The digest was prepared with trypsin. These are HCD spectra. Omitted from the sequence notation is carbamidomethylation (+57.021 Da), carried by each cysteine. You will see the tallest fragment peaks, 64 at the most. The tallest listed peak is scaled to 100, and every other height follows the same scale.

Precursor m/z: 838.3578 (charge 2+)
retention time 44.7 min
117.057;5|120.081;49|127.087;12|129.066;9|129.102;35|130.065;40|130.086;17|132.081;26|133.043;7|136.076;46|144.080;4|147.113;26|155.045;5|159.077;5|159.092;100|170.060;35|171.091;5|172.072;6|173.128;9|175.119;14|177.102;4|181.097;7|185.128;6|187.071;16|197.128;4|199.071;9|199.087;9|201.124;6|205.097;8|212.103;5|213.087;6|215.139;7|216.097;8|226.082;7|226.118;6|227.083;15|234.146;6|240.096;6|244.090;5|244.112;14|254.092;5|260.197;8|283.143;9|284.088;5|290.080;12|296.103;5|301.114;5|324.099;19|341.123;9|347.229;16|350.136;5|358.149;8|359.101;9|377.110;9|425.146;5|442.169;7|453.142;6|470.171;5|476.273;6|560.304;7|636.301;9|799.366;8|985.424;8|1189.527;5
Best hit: WGNEGFGEYCESLK
Posterior probability: 99%
Chemical formula: C74H102N18O25S
Share of listed intensity explained: 62%
Bond coverage: 10 of 13
Residues the ladder does not order: W1-G2, G5-F6, G7-E8
Fragment annotation:
- 120.081: imm. F
- 129.102: y1-H2O
- 130.086: y1-NH3
- 133.043: imm. C(cam)
- 136.076: imm. Y
- 147.113: y1
- 159.077: EG-CO internal
- 159.092: imm. W
- 172.072: GN internal
- 173.128: SL-CO internal
- 177.102: GF-CO internal
- 187.071: EG internal
- 201.124: SL internal
- 205.097: GF internal
- 244.112: b2
- 260.197: y2
- 290.080: CE internal
- 301.114: GNE internal
- 324.099: YC internal
- 341.123: b3-NH3
- 347.229: y3
- 350.136: GEY internal
- 358.149: b3
- 359.101: CES-H2O internal
- 377.110: CES internal
- 453.142: EYC internal
- 470.171: b4-NH3
- 476.273: y4
- 636.301: y5
- 799.366: y6
- 985.424: y8
- 1189.527: y10